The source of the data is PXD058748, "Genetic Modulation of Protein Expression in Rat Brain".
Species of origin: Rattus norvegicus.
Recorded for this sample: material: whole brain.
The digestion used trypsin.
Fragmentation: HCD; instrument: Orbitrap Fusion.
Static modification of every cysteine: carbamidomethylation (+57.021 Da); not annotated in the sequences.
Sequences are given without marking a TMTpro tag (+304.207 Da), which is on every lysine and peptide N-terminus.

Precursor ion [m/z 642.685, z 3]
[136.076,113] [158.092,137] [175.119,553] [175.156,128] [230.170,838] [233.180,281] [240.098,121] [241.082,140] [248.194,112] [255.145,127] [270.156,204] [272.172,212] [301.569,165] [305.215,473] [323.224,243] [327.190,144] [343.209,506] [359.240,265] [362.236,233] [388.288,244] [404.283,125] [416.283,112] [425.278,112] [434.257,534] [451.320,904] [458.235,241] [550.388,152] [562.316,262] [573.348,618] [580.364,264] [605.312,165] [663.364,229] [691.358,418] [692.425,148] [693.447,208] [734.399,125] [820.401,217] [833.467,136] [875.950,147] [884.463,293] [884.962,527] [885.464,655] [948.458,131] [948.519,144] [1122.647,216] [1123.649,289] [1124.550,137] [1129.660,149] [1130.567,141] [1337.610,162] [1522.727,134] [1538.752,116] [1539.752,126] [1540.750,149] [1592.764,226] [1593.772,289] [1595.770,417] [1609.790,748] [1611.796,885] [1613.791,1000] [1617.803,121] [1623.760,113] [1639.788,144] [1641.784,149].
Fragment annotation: y1 (451.320); b1 (434.257); whole tag (305.215); b3 (691.358); y2 (580.364); b2 (562.316); a3 (663.364); b4 (820.401); y3 (693.447); b5 (948.458); y4^2+ (425.278)
Sequence: EQEEQERLEK [99%]
Formula: C69[13C]14H138N18[15N]4O29
Calculated monoisotopic mass: 1925.0351 Da
Share of listed intensity explained: 21%
Cleavages seen: 9 of 9
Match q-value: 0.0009
Protein's organism: Rattus norvegicus
Precursor neutral mass: 1925.033 Da
Order not fixed by the main ion series: none